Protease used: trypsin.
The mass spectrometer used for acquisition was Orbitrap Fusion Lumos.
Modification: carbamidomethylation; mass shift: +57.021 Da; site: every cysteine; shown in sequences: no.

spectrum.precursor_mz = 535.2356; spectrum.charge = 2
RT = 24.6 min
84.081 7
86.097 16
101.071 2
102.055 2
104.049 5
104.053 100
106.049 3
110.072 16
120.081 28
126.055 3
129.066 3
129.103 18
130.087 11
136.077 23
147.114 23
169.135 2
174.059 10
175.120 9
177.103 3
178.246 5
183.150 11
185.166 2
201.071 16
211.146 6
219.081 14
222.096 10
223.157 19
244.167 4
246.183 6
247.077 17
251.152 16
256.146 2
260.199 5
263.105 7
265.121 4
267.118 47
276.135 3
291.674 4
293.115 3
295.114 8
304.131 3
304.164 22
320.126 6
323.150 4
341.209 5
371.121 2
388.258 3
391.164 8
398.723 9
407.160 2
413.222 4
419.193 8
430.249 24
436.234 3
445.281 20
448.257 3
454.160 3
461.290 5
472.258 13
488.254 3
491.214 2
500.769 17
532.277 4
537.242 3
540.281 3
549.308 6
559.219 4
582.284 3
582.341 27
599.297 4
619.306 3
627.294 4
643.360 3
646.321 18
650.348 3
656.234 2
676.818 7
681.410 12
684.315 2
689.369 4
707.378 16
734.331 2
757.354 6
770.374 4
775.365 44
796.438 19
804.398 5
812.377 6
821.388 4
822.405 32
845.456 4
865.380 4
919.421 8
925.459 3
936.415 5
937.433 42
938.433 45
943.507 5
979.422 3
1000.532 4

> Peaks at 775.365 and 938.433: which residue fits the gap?
The gap is 163.068, which matches tyrosine (Y), residue mass 163.063.

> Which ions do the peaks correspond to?
86.10 = imm. L/I, 102.06 = imm. E, 104.05 = imm. M, 136.08 = imm. Y, 175.12 = y1, 267.12 = a2, 295.11 = b2, 304.16 = y2, 407.16 = internal YEN, 419.19 = y3, 532.28 = y4, 646.32 = y5, 757.35 = y6-H2O, 775.37 = y6, 938.43 = y7

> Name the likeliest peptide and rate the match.
* MYENIDER	99%
Looks chimeric with: HLPIYNMDKDNDK, charge 3, m/z 534.92; its peaks: 147.11 = y1, 251.15 = b2, 461.29 = b4, 491.21 = y4, 619.31 = y5, 865.38 = y7, 979.42 = y8